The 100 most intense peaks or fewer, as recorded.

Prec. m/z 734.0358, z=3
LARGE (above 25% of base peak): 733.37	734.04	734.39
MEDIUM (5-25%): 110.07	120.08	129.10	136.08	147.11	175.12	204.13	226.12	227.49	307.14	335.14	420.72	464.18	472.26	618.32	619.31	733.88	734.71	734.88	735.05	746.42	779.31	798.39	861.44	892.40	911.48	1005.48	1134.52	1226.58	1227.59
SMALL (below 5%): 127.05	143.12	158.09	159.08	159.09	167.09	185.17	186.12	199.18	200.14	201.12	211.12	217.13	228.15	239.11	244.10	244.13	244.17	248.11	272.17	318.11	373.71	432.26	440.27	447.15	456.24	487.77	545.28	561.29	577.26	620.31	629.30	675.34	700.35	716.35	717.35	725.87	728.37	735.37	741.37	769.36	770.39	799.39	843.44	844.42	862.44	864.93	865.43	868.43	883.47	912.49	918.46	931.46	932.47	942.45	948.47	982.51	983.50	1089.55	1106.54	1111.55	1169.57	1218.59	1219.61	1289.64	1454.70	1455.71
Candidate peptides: {"ARPFPD(+57.02)GLAEDIDKGEVSAR": "75%"}
Precursor neutral mass: 2199.086 Da
Interpreted peaks:
* 120.08 = imm F
* 158.09 = y1-NH3
* 175.12 = y1
* 211.12 = b2-NH3
* 228.15 = b2
* 373.71 = y7²⁺
* 432.26 = y4
* 456.24 = b8²⁺
* 472.26 = b4
* 487.77 = y9²⁺
* 545.28 = y10²⁺
* 561.29 = y5
* 618.32 = y6
* 728.37 = parent-NH3³⁺
* 734.04 = parent³⁺
* 741.37 = b6
* 746.42 = y7
* 798.39 = b7
* 799.39 = b7 13C
* 843.44 = y8-H2O
* 844.42 = y8-NH3
* 861.44 = y8
* 862.44 = y8 13C
* 864.93 = y16²⁺
* 865.43 = y16²⁺ 13C
* 883.47 = a8
* 911.48 = b8
* 912.49 = b8 13C
* 982.51 = b9
* 983.50 = b9 13C
* 1089.55 = y10
* 1111.55 = b10
* 1218.59 = y11
* 1219.61 = y11 13C
* 1226.58 = b11
* 1227.59 = b11 13C
* 1289.64 = y12
* 1454.70 = b13
* 1455.71 = b13 13C

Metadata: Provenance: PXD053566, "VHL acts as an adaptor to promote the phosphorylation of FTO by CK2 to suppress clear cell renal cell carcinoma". The sample originates from Homo sapiens. Protease for the digest: trypsin. Tandem mass spectra were obtained on Q Exactive HF by means of HCD fragmentation.